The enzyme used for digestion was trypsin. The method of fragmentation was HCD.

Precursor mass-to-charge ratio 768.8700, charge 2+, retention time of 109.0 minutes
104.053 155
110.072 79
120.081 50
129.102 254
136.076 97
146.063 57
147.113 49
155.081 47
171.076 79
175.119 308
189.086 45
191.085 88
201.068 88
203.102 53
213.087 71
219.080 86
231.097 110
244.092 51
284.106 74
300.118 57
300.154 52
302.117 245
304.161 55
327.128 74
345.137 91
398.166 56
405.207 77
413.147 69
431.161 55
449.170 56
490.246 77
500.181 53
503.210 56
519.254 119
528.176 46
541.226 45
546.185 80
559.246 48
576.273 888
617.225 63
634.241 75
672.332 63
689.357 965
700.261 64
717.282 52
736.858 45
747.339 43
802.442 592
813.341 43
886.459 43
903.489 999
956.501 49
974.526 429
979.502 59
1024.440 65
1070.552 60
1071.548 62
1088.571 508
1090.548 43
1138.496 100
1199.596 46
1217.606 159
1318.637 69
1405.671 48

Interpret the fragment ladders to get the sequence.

From precursor m/z 768.8700 and charge 2+, the neutral mass comes to 1535.725 Da.

From the C-terminus, the y series, with water plus one proton (19.018) as its origin:
y1 175.119: +156.101 = R
y2 304.161: +129.042 = E
y3 405.207: +101.046 = T
y4 519.254: +114.047 = N
y5 576.273: +57.019 = G
y6 689.357: +113.084 = L/I
y7 802.442: +113.085 = L/I
y8 903.489: +101.047 = T
y9 974.526: +71.037 = A
y10 1088.571: +114.045 = N
y11 1217.606: +129.035 = E
y13 1405.671: +188.065 = possibly G + M, or S + T (order not shown)
Intact peptide (MH+) less the final y ion: 131.06 = M

b series, reading in from the N-terminus, initial value a proton (1.007):
b2 219.080: +218.073 = possibly A + M(+15.99), or M + S (order not shown)
b4 449.170: +230.090 = possibly E + T, or M + V (order not shown)
b6 634.241: +185.071 = possibly A + N, or G + Q (order not shown)

Between the cleavages of b 219.080 and y 1405.671, by the precursor mass: 87.01 = S
Between the cleavages of b 219.080 and y 1217.606, by the precursor mass: 101.05 = T

We match the spectrum to MSTENATILGNTER, calculated mass 1535.725 Da. The steps do not tell L from I, so the letters chosen there are not shown by the ladders.

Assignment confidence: confident
Identified fragments: y1+ (175.119), y2+ (304.161), y3+ (405.207), y4+ (519.254), y5+ (576.273), y6+ (689.357), y7+ (802.442), y8+ (903.489), y9+ (974.526), y10+ (1088.571), y11+ (1217.606), y13+ (1405.671), b2+ (219.080), b4+ (449.170), b6+ (634.241), y5-NH3+ (559.246), y6-NH3+ (672.332), y8-NH3+ (886.459), y10-H2O+ (1070.552), y10-NH3+ (1071.548), y11-H2O+ (1199.596), b2-H2O+ (201.068), b3-H2O+ (302.117), b4-H2O+ (431.161), b5-NH3+ (546.185), b6-NH3+ (617.225), b7-H2O+ (717.282), a2+ (191.085), int. ST-H2O (171.076), int. ST (189.086), int. TE-CO (203.102), int. TE-H2O (213.087), int. TE (231.097), int. EN (244.092), int. TEN-H2O (327.128), int. TEN (345.137), immonium M (104.053)